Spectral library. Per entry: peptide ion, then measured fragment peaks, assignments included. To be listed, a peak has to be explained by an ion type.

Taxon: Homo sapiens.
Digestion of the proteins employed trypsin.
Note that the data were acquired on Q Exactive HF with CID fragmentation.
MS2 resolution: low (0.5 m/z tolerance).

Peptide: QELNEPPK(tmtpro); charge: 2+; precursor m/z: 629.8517
- 371.1 = 50 <b3>
- 451.3 = 112 <y1>
- 452.2 = 19 <y1 iso1>
- 468.3 = 56 <b4-NH3>
- 485.2 = 52 <b4>
- 548.4 = 112 <y2>
- 596.3 = 88 <b5-H2O>
- 597.3 = 385 <b5-NH3>
- 598.3 = 135 <b5-NH3 iso1>
- 614.3 = 338 <b5>
- 615.2 = 66 <b5 iso1>
- 621.0 = 586 <p-H2O++>
- 645.4 = 999 <y3>
- 646.4 = 134 <y3 iso1>
- 774.4 = 57 <y4>
- 888.5 = 80 <y5>
Assignment confidence: almost certain

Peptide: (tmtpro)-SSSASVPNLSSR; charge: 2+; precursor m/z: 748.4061
- 451.3 = 254 <a2>
- 566.3 = 174 <b3>
- 609.4 = 135 <a4>
- 637.3 = 174 <b4>
- 656.2 = 296 <y6-NH3>
- 673.3 = 714 <y6>
- 674.2 = 224 <y6 iso1>
- 724.4 = 356 <b5>
- 725.3 = 206 <b5 iso1>
- 739.5 = 999 <p-H2O++>
- 805.4 = 639 <b6-H2O>
- 823.5 = 832 <b6>
- 859.4 = 338 <y8>
- 1017.4 = 242 <y10>
- 1104.5 = 284 <y11>
Assignment confidence: almost certain

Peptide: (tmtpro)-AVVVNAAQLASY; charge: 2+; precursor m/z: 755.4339
- 269.1 = 44 <y2>
- 340.2 = 43 <y3>
- 435.2 = 78 <y4-H2O>
- 453.2 = 112 <y4>
- 475.3 = 80 <b2>
- 574.4 = 146 <b3>
- 581.3 = 95 <y5>
- 673.5 = 219 <b4>
- 723.4 = 128 <y7>
- 746.5 = 999 <p-H2O++>
- 837.4 = 81 <y8>
- 858.5 = 128 <b6>
- 929.5 = 297 <b7>
- 930.5 = 46 <b7 iso1>
- 1057.6 = 338 <b8>
- 1058.6 = 63 <b8 iso1>
- 1170.7 = 189 <b9>
Assignment confidence: almost certain

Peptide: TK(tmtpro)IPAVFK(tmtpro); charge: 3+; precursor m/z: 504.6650
- 324.3 = 22 <b3++>
- 408.3 = 67 <b5++>
- 433.3 = 999 <y5++ or y1-H2O>
- 451.3 = 191 <y1>
- 452.3 = 23 <y1 iso1>
- 457.9 = 580 <b6++>
- 490.0 = 45 <y6++>
- 522.4 = 26 <b7-H2O++>
- 531.5 = 166 <b7++>
- 534.3 = 61 <b2>
- 535.2 = 12 <b2 iso1>
- 598.4 = 350 <y2>
- 599.4 = 88 <y2 iso1>
- 647.4 = 586 <b3>
- 648.5 = 147 <b3 iso1>
- 697.5 = 70 <y3>
- 698.4 = 19 <y3 iso1>
- 768.4 = 21 <y4>
- 815.5 = 13 <b5>
- 865.5 = 28 <y5>
- 866.6 = 14 <y5 iso1>
Assignment confidence: almost certain

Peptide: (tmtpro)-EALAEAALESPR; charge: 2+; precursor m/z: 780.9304
- 434.2 = 713 <b1>
- 505.3 = 486 <b2>
- 618.4 = 832 <b3>
- 743.4 = 998 <y7>
- 772.1 = 999 <p-H2O++>
- 818.4 = 884 <b5>
- 889.5 = 428 <b6>
- 943.4 = 858 <y9>
- 960.6 = 534 <b7>
- 1073.6 = 443 <b8>
- 1127.6 = 961 <y11>
- 1202.7 = 899 <b9>
Assignment confidence: almost certain